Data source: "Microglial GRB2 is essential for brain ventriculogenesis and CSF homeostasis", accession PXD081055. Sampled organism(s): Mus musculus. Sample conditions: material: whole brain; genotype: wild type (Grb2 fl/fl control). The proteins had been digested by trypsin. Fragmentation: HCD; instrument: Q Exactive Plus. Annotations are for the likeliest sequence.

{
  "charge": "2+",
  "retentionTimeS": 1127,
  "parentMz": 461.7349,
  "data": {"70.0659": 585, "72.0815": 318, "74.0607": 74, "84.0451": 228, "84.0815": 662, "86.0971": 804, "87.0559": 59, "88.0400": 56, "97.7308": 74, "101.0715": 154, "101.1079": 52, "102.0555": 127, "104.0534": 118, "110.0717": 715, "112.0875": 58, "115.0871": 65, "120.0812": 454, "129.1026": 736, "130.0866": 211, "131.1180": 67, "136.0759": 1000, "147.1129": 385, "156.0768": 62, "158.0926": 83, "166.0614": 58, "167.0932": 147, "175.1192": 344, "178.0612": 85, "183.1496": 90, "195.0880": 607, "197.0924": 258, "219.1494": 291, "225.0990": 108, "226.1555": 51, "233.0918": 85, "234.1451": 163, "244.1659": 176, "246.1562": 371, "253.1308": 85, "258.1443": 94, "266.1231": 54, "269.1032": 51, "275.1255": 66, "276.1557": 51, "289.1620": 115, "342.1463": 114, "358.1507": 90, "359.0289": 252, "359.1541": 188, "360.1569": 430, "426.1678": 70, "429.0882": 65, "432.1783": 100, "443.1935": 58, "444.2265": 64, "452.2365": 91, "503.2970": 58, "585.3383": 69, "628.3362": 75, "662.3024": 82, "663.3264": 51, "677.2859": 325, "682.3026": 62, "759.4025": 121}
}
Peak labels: imm E-H2O at 84.0451 | imm K-NH3 at 84.0815 | imm L/I at 86.0971 | imm N at 87.0559 | imm Q at 101.0715 | imm K at 101.1079 | imm E at 102.0555 | y1-H2O at 129.1026 | y1-NH3 at 130.0866 | imm Y at 136.0759 | y1 at 147.1129 | y2-H2O at 258.1443 | y2 at 276.1557 | y5-NH3 at 628.3362 | y6 at 759.4025
Interpretation: YNQQLEK (high)
Calculated mass: 921.4556 Da
Error: -0.4 ppm
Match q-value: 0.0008
Protein's organism: Mus musculus